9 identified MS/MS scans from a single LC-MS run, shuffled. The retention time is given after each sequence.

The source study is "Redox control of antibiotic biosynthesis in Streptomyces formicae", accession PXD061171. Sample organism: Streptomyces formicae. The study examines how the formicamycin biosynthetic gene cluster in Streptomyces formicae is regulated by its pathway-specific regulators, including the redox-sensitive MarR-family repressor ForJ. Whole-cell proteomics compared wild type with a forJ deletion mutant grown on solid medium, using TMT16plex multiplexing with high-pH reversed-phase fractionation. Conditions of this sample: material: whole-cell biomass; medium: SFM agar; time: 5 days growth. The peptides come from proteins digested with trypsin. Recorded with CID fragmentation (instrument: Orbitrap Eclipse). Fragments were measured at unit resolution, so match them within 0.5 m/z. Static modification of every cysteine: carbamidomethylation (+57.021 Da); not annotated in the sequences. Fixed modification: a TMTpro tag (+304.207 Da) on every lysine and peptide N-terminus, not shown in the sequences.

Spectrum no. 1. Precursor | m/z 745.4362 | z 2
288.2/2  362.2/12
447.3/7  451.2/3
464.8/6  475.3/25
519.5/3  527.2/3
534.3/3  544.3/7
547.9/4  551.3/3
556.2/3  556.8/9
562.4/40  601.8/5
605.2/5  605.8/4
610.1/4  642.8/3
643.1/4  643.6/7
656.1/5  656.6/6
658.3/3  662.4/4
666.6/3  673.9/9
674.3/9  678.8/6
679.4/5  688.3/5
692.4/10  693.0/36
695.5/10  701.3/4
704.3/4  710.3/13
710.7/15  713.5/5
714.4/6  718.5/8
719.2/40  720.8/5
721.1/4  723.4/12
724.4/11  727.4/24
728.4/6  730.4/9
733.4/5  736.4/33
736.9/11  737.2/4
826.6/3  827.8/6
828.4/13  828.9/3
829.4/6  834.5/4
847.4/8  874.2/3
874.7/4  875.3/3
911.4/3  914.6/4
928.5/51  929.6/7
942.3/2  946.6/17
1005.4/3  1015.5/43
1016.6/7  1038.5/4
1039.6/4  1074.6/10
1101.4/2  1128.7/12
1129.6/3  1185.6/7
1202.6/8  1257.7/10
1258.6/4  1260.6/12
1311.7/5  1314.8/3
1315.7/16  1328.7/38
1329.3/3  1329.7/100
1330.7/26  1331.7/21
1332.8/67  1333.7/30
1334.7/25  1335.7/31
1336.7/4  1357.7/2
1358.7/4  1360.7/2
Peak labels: 288.2 (y2) | 928.5 (y8) | 1015.5 (y9) | 1128.7 (y10) | 362.2 (b1) | 475.3 (b2) | 562.4 (b3) | 847.4 (b6) | 946.6 (b7) | 1074.6 (b8) | 1202.6 (b9) | 1315.7 (b10) | 727.4 (y6-NH3) | 1185.6 (b9-NH3) | 447.3 (a2) | 534.3 (a3) | 736.4 (p-H2O^2) | 929.6 (y8 M+1) | 1016.6 (y9 M+1) | 1129.6 (y10 M+1)
Match: GLSPSTVQQLR
Certainty: 99%
Other candidates: n/a
Elution time: 60.3 minutes

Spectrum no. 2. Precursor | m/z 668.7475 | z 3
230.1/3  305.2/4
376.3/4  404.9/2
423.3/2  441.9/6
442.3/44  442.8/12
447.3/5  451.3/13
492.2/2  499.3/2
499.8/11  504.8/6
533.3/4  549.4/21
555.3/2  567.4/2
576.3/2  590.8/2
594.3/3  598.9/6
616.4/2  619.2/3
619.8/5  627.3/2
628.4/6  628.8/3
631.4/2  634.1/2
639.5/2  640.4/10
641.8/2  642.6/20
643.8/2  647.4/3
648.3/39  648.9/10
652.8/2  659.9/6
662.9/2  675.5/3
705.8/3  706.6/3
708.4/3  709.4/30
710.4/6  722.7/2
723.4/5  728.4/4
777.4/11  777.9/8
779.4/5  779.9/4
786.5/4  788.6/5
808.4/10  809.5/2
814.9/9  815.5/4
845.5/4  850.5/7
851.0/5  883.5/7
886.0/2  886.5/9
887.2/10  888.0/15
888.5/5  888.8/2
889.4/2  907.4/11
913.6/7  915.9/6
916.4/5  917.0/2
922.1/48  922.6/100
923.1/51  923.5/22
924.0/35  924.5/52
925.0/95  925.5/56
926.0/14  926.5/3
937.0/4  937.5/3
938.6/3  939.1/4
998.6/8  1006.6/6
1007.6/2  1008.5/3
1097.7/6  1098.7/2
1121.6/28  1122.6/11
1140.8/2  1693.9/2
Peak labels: 451.3 (y1) | 883.5 (y2) | 442.3 (y2^2) | 998.6 (y3) | 499.8 (y3^2) | 1097.7 (y4) | 549.4 (y4^2) | 598.9 (y5^2) | 648.3 (y6^2) | 779.4 (y8^2) | 814.9 (y9^2) | 376.3 (b1) | 447.3 (b2) | 594.3 (b3) | 709.4 (b4) | 808.4 (b5) | 907.4 (b6) | 1006.6 (b7) | 1121.6 (b8) | 777.4 (b9^2) | 576.3 (b3-H2O) | 710.4 (b4 M+1) | 809.5 (b5 M+1) | 1007.6 (b7 M+1) | 1098.7 (y4 M+1) | 1122.6 (b8 M+1)
Match: AAFDVVVDKK
Certainty: 99%
Other candidates: n/a
Elution time: 73.3 minutes

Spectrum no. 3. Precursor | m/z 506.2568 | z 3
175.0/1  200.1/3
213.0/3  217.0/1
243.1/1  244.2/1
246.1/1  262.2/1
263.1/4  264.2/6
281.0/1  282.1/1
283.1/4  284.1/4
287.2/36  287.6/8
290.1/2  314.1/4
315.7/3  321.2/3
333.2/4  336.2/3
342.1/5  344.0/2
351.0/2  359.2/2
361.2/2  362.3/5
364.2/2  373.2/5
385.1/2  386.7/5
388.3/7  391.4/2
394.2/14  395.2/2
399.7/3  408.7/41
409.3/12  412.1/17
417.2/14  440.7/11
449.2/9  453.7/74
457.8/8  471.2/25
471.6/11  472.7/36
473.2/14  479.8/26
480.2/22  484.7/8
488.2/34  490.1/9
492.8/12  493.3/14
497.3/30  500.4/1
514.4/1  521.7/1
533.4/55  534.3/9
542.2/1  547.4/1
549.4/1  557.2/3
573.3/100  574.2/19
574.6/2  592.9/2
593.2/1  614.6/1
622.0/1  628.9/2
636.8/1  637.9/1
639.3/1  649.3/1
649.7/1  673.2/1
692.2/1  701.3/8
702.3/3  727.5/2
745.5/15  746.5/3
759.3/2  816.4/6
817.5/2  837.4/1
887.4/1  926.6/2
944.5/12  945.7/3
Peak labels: 361.2 (y3) | 573.3 (y5) | 287.2 (y5^2) | 701.3 (y6) | 386.7 (y7^2) | 492.8 (y9^2) | 533.4 (b2) | 745.5 (b4) | 816.4 (b5) | 408.7 (b5^2) | 944.5 (b6) | 472.7 (b6^2) | 926.6 (b6-H2O) | 534.3 (b2 M+1) | 574.2 (y5 M+1) | 702.3 (y6 M+1) | 746.5 (b4 M+1) | 817.5 (b5 M+1) | 945.7 (b6 M+1)
Match: EVPDAQPDGER
Certainty: 99%
Other candidates: n/a
Elution time: 42.7 minutes

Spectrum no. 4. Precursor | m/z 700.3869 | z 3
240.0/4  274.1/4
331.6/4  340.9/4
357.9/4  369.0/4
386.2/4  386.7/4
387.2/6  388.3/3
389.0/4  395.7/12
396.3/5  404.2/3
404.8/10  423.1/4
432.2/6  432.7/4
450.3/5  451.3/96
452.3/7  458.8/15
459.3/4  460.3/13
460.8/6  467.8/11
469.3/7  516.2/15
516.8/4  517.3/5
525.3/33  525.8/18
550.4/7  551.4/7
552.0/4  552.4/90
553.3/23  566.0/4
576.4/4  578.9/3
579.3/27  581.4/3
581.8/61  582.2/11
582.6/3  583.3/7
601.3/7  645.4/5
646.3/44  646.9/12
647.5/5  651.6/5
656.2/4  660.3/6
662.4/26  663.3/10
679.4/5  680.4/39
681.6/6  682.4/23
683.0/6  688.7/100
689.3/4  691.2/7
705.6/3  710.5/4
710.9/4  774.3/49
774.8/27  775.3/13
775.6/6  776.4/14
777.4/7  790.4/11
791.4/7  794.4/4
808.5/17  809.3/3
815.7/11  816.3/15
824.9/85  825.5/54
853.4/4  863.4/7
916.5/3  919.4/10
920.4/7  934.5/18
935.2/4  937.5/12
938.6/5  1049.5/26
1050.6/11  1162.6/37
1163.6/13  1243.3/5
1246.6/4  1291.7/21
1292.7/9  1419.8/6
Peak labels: 451.3 (y1) | 552.4 (y2) | 680.4 (y3) | 808.5 (y4) | 404.8 (y4^2) | 937.5 (y5) | 469.3 (y5^2) | 1050.6 (y6) | 404.2 (b1) | 576.4 (b3) | 776.4 (b5) | 863.4 (b6) | 934.5 (b7) | 467.8 (b7^2) | 1049.5 (b8) | 525.3 (b8^2) | 1162.6 (b9) | 581.8 (b9^2) | 1291.7 (b10) | 646.3 (b10^2) | 1419.8 (b11) | 710.5 (b11^2) | 774.3 (b12^2) | 824.9 (b13^2) | 790.4 (y4-H2O) | 916.5 (b7-H2O) | 458.8 (b7-H2O^2) | 516.2 (b8-H2O^2) | 662.4 (y9^2 or y3-H2O) | 452.3 (y1 M+1) | 553.3 (y2 M+1) | 681.6 (y3 M+1) | 777.4 (b5 M+1) | 791.4 (y4-H2O M+1) | 809.3 (y4 M+1) | 938.6 (y5 M+1) | 1163.6 (b9 M+1) | 1292.7 (b10 M+1)
Match: VTAEASADIEQQTK
Certainty: 99%
Other candidates: n/a
Elution time: 58.9 minutes

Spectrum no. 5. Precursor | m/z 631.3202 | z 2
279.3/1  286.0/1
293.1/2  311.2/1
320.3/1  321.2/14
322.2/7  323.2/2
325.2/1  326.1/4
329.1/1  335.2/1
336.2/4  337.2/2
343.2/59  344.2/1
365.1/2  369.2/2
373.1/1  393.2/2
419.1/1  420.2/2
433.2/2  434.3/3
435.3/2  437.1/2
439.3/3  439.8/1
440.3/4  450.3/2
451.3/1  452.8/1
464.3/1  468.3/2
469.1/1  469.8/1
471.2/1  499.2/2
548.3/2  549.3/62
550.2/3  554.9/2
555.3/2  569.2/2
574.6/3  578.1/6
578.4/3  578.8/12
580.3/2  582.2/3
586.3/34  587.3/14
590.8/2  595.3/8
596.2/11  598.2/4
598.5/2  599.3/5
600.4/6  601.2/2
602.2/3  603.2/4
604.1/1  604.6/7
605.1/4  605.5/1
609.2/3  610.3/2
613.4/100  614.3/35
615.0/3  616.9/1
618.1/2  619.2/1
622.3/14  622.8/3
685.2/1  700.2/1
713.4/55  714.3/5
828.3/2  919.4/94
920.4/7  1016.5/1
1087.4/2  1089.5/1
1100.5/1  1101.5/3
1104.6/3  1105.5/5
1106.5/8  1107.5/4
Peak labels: 343.2 (y3) | 713.4 (y7) | 828.3 (y8) | 434.3 (b1) | 549.3 (b2) | 919.4 (b6) | 1087.4 (b8) | 326.1 (y3-NH3) | 440.3 (y4-H2O) | 599.3 (y6-NH3) | 622.3 (p-H2O^2) | 550.2 (b2 M+1) | 714.3 (y7 M+1) | 920.4 (b6 M+1)
Match: EDPTGDPAR
Certainty: 95%
Other candidates: n/a
Elution time: 34.0 minutes

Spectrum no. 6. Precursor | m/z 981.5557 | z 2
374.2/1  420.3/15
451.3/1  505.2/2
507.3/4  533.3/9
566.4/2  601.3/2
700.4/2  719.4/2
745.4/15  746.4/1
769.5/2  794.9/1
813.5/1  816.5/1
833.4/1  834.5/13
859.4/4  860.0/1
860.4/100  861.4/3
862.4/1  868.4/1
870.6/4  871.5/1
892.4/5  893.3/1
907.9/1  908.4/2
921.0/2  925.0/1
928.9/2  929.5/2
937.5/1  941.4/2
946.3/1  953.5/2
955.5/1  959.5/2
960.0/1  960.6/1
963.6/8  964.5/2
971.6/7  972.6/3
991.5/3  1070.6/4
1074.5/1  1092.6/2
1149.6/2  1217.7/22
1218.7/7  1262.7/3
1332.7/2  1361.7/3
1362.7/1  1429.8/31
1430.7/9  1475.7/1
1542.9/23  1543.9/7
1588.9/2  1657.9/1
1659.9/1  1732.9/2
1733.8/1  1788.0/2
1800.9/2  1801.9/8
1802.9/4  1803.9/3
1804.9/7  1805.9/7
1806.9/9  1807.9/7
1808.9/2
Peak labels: 601.3 (y5) | 700.4 (y6) | 870.6 (y8) | 971.6 (y9) | 1070.6 (y10) | 1217.7 (y11) | 1429.8 (y13) | 1542.9 (y14) | 420.3 (b1) | 533.3 (b2) | 745.4 (b4) | 892.4 (b5) | 991.5 (b6) | 1092.6 (b7) | 1149.6 (b8) | 1262.7 (b9) | 1361.7 (b10) | 1588.9 (b12) | 1788.0 (b14) | 953.5 (y9-H2O) | 963.6 (a6) | 746.4 (b4 M+1) | 871.5 (y8 M+1) | 893.3 (b5 M+1) | 1218.7 (y11 M+1) | 1362.7 (b10 M+1) | 1430.7 (y13 M+1) | 1543.9 (y14 M+1)
Match: DLPDFVTGLVNIAQR
Certainty: 99%
Other candidates: n/a
Elution time: 103.8 minutes

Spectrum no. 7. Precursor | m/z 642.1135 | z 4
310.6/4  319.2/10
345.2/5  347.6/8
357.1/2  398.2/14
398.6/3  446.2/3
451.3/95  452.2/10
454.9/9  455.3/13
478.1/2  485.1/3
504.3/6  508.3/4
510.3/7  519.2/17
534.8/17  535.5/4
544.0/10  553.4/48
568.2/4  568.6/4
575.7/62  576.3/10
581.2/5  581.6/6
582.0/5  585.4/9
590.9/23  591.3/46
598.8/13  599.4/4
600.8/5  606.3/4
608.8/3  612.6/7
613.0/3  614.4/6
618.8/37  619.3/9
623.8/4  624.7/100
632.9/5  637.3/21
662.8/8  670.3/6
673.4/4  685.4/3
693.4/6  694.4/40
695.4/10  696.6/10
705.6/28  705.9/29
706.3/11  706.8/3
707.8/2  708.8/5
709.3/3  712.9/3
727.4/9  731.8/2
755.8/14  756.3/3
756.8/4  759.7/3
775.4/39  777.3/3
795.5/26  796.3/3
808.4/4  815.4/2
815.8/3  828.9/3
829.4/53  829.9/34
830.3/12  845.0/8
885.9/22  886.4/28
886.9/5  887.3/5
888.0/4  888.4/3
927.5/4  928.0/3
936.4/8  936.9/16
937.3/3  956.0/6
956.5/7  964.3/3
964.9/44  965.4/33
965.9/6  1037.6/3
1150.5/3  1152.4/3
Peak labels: 451.3 (y1) | 637.3 (y2) | 319.2 (y2^2) | 694.4 (y3) | 347.6 (y3^2) | 795.5 (y4) | 398.2 (y4^2) | 454.9 (y5^2) | 534.8 (b7^2) | 598.8 (b8^2) | 662.8 (b9^2) | 727.4 (b10^2) | 755.8 (b11^2) | 829.4 (b12^2) | 886.4 (b13^2) | 936.9 (b14^2) | 964.9 (b15^2) | 619.3 (y2-H2O) | 614.4 (a3) | 452.2 (y1 M+1) | 796.3 (y4 M+1)
Match: SHIAEILQQEGFITGWK
Certainty: 99%
Other candidates: n/a
Elution time: 93.3 minutes

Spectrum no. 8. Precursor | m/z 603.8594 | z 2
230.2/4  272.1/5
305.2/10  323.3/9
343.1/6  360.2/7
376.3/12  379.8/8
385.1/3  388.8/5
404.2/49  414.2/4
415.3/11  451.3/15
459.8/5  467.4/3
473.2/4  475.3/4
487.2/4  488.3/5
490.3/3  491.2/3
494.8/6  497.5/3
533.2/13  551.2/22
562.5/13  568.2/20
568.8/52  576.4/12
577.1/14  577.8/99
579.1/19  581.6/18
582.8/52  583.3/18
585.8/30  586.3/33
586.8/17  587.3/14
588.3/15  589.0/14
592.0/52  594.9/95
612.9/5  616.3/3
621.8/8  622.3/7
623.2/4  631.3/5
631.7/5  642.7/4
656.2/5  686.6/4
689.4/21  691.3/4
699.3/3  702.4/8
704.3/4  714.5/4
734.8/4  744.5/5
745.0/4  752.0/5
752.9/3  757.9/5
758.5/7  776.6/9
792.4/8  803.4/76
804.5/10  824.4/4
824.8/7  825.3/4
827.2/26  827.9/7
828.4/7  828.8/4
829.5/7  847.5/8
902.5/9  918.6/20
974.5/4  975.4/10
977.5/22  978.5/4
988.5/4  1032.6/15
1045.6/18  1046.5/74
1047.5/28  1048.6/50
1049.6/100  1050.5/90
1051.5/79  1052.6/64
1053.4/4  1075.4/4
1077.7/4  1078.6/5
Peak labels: 360.2 (y4) | 631.3 (y7) | 702.4 (y8) | 803.4 (y9) | 404.2 (b1) | 576.4 (b3) | 689.4 (b4) | 776.6 (b5) | 847.5 (b6) | 918.6 (b7) | 975.4 (b8) | 1032.6 (b9) | 272.1 (y3-NH3) | 414.2 (y5-NH3) | 758.5 (b5-H2O) | 829.5 (b6-H2O) | 376.3 (a1) | 594.9 (p-H2O^2) | 804.5 (y9 M+1)
Match: VTALSAAGGR
Certainty: 99%
Other candidates: n/a
Elution time: 54.3 minutes

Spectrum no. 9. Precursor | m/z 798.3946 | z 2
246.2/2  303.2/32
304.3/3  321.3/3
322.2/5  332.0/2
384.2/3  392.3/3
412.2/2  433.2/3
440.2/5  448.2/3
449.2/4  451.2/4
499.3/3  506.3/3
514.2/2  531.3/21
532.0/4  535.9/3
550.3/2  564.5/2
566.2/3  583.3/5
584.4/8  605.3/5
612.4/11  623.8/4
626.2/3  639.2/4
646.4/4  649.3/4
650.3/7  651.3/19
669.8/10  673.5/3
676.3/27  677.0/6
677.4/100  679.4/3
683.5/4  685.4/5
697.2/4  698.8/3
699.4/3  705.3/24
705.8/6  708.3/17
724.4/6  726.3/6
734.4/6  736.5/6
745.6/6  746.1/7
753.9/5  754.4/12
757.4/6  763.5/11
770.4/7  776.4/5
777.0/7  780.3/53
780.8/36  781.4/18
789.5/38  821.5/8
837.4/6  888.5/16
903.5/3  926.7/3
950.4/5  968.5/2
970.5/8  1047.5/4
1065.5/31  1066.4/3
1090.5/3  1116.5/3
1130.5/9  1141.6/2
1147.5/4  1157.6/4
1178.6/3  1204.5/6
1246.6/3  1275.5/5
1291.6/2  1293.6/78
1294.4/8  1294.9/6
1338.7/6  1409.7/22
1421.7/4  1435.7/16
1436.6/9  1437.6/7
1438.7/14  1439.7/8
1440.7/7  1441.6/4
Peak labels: 303.2 (y2) | 531.3 (y4) | 646.4 (y5) | 888.5 (y7) | 1090.5 (y9) | 1147.5 (y10) | 1204.5 (y11) | 392.3 (b1) | 449.2 (b2) | 506.3 (b3) | 708.3 (b5) | 837.4 (b6) | 1065.5 (b8) | 1178.6 (b9) | 1293.6 (b10) | 1421.7 (b11) | 1130.5 (y10-NH3) | 1047.5 (b8-H2O) | 1275.5 (b10-H2O) | 789.5 (p-H2O^2) | 1066.4 (b8 M+1)
Match: SGGSDELDLDQR
Certainty: 99%
Other candidates: n/a
Elution time: 52.9 minutes